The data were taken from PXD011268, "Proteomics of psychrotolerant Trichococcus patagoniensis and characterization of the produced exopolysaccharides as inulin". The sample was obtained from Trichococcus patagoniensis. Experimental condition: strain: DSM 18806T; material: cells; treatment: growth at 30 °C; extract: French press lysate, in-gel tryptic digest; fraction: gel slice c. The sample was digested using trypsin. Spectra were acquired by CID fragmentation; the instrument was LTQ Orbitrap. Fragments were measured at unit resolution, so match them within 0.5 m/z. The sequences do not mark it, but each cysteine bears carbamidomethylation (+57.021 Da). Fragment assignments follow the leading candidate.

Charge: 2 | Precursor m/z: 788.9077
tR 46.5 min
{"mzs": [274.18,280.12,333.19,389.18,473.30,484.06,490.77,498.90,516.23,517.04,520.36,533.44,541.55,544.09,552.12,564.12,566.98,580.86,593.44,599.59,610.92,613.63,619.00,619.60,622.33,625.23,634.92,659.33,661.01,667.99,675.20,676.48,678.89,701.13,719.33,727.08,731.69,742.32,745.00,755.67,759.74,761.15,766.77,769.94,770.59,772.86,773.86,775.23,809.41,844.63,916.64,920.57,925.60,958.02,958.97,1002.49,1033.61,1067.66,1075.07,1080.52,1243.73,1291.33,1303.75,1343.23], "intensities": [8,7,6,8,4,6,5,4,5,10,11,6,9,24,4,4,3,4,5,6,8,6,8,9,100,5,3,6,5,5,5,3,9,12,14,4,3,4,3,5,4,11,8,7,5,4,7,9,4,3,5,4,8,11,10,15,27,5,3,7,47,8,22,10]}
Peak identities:
* 274.18 = y2
* 389.18 = y3
* 520.36 = y4
* 619.60 = y5
* 1033.61 = y9
* 1243.73 = y11
* 622.33 = y11(2+)
* 678.89 = y12(2+)
* 659.33 = b6
* 1303.75 = b12
Candidate: YGLPIDADIVMDVR
ID confidence: 0.99
Error: +2.6 ppm | Share of listed intensity explained: 41% | Cleavages seen: 8 of 13 | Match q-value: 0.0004 | Protein's organism: Trichococcus patagoniensis | Observed mass: 1575.801 Da | Order not fixed by the main ion series: Y1-G2, P4-I5, A7-I9, V13-R14